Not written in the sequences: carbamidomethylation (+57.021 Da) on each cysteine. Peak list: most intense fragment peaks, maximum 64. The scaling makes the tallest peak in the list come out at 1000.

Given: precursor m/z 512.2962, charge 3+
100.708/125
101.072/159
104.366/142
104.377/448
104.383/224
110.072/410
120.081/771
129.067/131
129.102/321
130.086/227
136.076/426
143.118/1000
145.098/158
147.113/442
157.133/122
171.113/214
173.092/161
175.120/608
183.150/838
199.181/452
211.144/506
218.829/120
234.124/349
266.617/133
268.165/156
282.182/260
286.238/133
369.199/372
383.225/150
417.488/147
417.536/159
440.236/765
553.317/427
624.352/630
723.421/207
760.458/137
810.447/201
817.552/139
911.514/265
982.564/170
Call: GIPLATATSVALAGHR (99%)
Elemental formula: C67H115N21O20
Calculated mass: 1533.8627 Da
Explained intensity: 61%
Precursor neutral mass: 1533.867 Da
Annotated peaks:
100.708/125 none
101.072/159 internal AG-CO
104.366/142 none
104.377/448 none
104.383/224 none
110.072/410 immonium H
120.081/771 none
129.067/131 internal AG
129.102/321 none
130.086/227 none
136.076/426 none
143.118/1000 a2
145.098/158 internal AT-CO
147.113/442 none
157.133/122 none
171.113/214 b2
173.092/161 internal AT
175.120/608 y1
183.150/838 internal IP-CO
199.181/452 none
211.144/506 internal IP
218.829/120 none
234.124/349 none
266.617/133 none
268.165/156 b3
282.182/260 internal PLA
286.238/133 none
369.199/372 y3
383.225/150 internal PLAT
417.488/147 none
417.536/159 none
440.236/765 y4
553.317/427 y5
624.352/630 y6
723.421/207 y7
760.458/137 none
810.447/201 y8
817.552/139 none
911.514/265 b10
982.564/170 b11

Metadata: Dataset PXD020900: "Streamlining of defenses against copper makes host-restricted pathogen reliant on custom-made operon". The sample comes from Bordetella bronchiseptica. Enzymatic digestion was performed using trypsin. Run on Q Exactive.